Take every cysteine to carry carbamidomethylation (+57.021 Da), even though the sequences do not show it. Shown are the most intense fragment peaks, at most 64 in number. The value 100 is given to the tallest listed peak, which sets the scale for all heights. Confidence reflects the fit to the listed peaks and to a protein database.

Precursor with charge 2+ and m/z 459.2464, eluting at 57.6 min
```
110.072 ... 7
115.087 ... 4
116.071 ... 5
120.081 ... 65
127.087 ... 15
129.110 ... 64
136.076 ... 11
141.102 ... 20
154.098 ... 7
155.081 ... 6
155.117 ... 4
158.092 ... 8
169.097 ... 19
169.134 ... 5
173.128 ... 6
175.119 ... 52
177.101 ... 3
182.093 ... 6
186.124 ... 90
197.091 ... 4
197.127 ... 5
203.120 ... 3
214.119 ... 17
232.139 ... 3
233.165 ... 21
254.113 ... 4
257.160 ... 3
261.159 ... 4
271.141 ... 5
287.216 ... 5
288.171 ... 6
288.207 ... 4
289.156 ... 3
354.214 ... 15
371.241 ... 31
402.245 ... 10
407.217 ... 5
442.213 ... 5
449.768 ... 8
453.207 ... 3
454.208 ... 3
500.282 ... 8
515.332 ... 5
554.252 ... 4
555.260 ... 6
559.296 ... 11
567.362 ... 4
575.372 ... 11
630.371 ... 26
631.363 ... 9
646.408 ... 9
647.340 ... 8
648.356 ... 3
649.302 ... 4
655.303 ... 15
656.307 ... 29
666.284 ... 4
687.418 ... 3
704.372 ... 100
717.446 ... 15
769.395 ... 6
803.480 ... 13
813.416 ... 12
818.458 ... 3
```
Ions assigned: 120.081 [imm(F)], 158.092 [y1-NH3], 169.134 [int PV-CO], 175.119 [y1], 186.124 [a2], 197.091 [b2-NH3], 197.127 [int PV], 214.119 [b2], 254.113 [b3-NH3], 257.160 [y2-NH3], 271.141 [b3], 354.214 [y3-NH3], 371.241 [y3], 500.282 [y4], 704.372 [y6]
Plausible peptides:
1. NVGFEPVR (prob. 0.99)
Molecular formula: C41H64N12O12
Monoisotopic mass: 916.4767 Da
Error: +1.7 ppm
Share of listed intensity explained: 47%
Cleavages seen: 5 of 7
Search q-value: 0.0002
Taxon: Homo sapiens
Stretches of unproven order: N1-V2, P6-V7

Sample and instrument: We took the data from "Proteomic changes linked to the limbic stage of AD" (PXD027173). Species sampled: Homo sapiens. Experimental condition: material: brain tissue, entorhinal cortex; clinical group: Alzheimer's disease (Braak stage III-IV); extract: NAS-d3 chemical acetylation, unenriched peptides (global proteome and acetylome). Enzyme used for proteolysis: trypsin. Recorded with HCD fragmentation (instrument: Q Exactive HF).